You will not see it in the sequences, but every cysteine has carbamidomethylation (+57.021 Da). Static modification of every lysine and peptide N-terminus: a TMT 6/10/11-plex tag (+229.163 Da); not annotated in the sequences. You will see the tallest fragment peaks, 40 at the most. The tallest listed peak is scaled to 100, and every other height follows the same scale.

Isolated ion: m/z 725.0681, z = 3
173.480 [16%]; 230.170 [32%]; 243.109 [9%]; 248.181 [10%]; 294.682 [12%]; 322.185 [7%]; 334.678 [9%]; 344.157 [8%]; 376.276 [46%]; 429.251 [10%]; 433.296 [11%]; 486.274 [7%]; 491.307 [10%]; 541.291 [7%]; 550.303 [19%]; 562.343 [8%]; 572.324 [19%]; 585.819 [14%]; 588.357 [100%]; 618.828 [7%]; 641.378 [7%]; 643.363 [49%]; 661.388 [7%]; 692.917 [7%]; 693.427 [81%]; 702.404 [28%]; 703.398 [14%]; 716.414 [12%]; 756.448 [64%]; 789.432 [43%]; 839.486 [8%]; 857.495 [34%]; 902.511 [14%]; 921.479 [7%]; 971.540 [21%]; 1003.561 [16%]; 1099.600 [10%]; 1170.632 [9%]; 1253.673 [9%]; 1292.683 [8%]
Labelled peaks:
y1: 376.276
y2: 491.307
y3: 588.357
y3²⁺: 294.682
y4: 702.404
y5: 789.432
y6: 902.511
y7: 1003.561
b3: 572.324
b4: 643.363
b5: 756.448
b6: 857.495
b7: 971.540
b8: 1099.600
b9: 1170.632
b6-H2O: 839.486
b10-H2O: 1253.673
int(NQ): 243.109
int(TNQ): 344.157
cleaved tag: 230.170
Best candidate: DQVALTNQATLSNPDK [very high]
Modifications: only the fixed ones
Mass error: +1.5 ppm
Intensity explained: 67%
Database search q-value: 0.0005

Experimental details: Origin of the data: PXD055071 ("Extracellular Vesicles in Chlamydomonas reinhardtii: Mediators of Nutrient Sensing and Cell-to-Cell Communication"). The biological source of the sample is Chlamydomonas reinhardtii. Recorded for this sample: material: extracellular vesicles from culture medium. Cleaved with trypsin. Instrument used: Orbitrap Fusion. Fragmentation used: HCD.